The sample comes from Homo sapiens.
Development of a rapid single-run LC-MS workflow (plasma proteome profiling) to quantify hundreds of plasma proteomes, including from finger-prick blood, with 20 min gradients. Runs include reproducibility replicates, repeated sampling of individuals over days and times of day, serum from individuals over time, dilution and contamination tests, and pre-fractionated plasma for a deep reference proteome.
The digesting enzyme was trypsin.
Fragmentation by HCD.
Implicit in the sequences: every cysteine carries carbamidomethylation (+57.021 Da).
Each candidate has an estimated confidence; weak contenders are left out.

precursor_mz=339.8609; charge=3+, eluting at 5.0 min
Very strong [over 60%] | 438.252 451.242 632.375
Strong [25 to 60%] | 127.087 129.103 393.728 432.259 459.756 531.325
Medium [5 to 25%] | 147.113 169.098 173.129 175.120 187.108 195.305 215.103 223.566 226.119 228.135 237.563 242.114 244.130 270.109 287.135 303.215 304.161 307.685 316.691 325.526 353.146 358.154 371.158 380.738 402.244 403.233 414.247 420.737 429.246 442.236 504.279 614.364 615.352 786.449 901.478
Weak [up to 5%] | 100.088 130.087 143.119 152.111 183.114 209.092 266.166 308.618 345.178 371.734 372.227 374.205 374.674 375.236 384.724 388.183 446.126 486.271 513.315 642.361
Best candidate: [Carbamyl]-VDKTVERK [near certain, 99%]
Formula: C42H76N14O15
Monoisotopic mass: 1016.5615 Da
Explained intensity: 49%
Source protein: Immunoglobulin heavy constant gamma 2 (IGHG2, P01859)
Protein positions: 94-101
Protein's organism: Homo sapiens
Neutral mass: 1016.561 Da
Order taken from the database: none
Fragment matches: [(147.113, "y1 +K"), (303.215, "y2 +R"), (152.111, "y2^2"), (432.259, "y3 +E"), (531.325, "y4 +V"), (266.166, "y4^2"), (632.375, "y5 +T"), (316.691, "y5^2"), (380.738, "y6^2 +K"), (438.252, "y7^2 +D"), (244.130, "b4^2"), (129.103, "y1-H2O"), (130.087, "y1-NH3"), (414.247, "y3-H2O"), (513.315, "y4-H2O"), (614.364, "y5-H2O"), (615.352, "y5-NH3"), (307.685, "y5-H2O^2"), (371.734, "y6-H2O^2"), (372.227, "y6-NH3^2"), (429.246, "y7-H2O^2"), (345.178, "internal DKT"), (486.271, "internal TVER")]